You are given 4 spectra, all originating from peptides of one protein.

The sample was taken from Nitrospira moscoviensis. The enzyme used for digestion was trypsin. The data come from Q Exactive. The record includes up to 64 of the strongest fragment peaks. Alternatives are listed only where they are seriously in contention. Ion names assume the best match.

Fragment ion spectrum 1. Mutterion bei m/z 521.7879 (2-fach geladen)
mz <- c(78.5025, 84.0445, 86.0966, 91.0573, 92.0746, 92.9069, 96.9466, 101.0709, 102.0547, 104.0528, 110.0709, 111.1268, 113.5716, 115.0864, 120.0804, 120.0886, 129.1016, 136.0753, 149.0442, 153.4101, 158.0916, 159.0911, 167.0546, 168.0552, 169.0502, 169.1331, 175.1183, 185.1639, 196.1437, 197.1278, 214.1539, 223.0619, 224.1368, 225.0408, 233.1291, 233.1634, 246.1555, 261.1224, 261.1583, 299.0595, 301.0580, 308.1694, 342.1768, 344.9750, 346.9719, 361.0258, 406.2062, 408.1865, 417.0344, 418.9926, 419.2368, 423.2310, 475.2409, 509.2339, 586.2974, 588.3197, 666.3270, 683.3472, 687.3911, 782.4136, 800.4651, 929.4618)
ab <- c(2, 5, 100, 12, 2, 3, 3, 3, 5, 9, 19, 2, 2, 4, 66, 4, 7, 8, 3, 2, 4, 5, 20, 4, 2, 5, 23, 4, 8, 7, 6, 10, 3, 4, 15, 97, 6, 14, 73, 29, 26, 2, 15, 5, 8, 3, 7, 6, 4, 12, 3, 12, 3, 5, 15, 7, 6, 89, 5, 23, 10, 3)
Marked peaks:
86.0966  L/I immonium
120.0804  F immonium
136.0753  Y immonium
158.0916  y1-NH3
169.1331  internal VP-CO
175.1183  y1
197.1278  internal VP
233.1291  internal PY-CO
233.1634  a2
261.1224  internal PY
261.1583  b2
342.1768  y5++
406.2062  y3-NH3
408.1865  internal PYF
423.2310  y3
509.2339  internal PYFT
586.2974  y4
666.3270  y5-NH3
683.3472  y5
782.4136  y6
Matches: {"LFVPYFTR": "99%"}

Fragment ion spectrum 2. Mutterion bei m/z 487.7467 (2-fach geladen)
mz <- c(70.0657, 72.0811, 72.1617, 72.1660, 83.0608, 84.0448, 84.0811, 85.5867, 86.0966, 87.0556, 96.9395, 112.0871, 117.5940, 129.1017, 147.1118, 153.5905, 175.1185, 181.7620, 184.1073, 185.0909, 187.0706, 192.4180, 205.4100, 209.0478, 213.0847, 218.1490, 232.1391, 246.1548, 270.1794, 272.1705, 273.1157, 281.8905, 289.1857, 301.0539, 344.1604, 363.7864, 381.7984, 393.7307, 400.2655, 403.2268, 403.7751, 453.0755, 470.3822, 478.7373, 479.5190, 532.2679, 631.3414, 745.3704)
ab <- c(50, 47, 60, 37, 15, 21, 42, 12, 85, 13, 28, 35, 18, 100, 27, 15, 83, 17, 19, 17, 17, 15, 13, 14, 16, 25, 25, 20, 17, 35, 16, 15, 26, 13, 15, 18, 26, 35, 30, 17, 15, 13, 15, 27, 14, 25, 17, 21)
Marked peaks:
72.0811  V immonium
84.0448  E-H2O immonium
86.0966  L/I immonium
87.0556  N immonium
112.0871  R-NH3 immonium
175.1185  y1
213.0847  b2-NH3
273.1157  y2-NH3
344.1604  b3
403.2268  y3
478.7373  precursor-H2O++
532.2679  y4
631.3414  y5
745.3704  y6
Matches: {"QTNVELDR": "99%"}

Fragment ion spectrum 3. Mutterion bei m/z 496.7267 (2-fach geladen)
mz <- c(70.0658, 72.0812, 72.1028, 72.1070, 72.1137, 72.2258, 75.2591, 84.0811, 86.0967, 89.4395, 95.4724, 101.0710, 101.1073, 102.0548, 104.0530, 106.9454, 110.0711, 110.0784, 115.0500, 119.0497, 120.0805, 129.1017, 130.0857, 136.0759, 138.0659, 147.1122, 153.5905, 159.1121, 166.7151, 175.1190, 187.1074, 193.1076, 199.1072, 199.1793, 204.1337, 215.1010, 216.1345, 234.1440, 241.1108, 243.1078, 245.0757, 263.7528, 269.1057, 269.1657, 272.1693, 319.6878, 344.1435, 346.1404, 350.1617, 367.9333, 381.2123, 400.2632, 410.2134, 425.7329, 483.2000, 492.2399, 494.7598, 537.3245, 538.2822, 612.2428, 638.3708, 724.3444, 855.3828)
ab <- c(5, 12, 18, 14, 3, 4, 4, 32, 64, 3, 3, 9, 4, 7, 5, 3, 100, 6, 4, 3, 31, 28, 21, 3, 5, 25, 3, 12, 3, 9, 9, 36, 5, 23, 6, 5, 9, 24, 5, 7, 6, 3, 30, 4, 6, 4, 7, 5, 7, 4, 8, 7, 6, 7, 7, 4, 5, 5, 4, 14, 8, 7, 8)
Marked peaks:
72.0812  V immonium
84.0811  K-NH3 immonium
101.1073  K immonium
102.0548  E immonium
104.0530  M immonium
110.0711  H immonium
120.0805  F immonium
129.1017  y1-H2O
130.0857  y1-NH3
147.1122  y1
187.1074  internal VD-CO
215.1010  internal VD
216.1345  y2-H2O
234.1440  y2
241.1108  a2
245.0757  internal DE
269.1057  b2
344.1435  internal VDE
346.1404  internal MVD
350.1617  b3-H2O
381.2123  y3
483.2000  b4
492.2399  y4-H2O
612.2428  b5
724.3444  y6
855.3828  y7
Matches: {"HMVDEFSK": "99%"}

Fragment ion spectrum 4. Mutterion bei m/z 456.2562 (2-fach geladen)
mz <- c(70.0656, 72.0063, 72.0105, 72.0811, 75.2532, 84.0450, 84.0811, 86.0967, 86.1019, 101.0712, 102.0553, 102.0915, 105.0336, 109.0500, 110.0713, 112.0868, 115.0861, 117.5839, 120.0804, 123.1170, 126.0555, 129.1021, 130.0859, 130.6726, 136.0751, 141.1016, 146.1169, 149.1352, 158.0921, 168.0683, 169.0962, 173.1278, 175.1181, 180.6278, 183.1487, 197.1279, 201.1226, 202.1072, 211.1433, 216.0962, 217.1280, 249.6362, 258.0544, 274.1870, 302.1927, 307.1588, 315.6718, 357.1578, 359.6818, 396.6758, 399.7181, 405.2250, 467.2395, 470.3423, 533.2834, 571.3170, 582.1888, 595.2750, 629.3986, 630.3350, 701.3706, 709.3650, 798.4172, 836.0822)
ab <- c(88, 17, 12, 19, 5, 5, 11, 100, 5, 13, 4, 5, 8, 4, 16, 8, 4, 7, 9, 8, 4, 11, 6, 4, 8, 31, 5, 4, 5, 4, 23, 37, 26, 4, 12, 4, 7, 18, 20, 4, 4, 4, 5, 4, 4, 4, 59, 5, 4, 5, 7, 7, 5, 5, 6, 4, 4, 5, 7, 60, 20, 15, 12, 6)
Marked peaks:
70.0656  P immonium
72.0811  V immonium
84.0450  Q-NH3 immonium
86.0967  L/I immonium
101.0712  Q immonium
112.0868  R-NH3 immonium
141.1016  internal PA-CO
158.0921  y1-NH3
169.0962  internal PA
175.1181  y1
183.1487  a2
211.1433  b2
274.1870  y2
307.1588  y5-NH3++
315.6718  y5++
357.1578  internal PQM
399.7181  y7++
405.2250  y3
533.2834  y4
630.3350  y5
701.3706  y6
798.4172  y7
Matches: {"LPAPQMVR": "99%"}

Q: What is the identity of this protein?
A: histidine kinase (NITMOv2_1112, A0A0K2G9B4).

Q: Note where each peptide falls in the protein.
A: QTNVELDR (420-427), HMVDEFSK (609-616), LPAPQMVR (620-627), LFVPYFTR (721-728).

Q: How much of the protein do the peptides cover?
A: Covered residues: 32/769 (4%).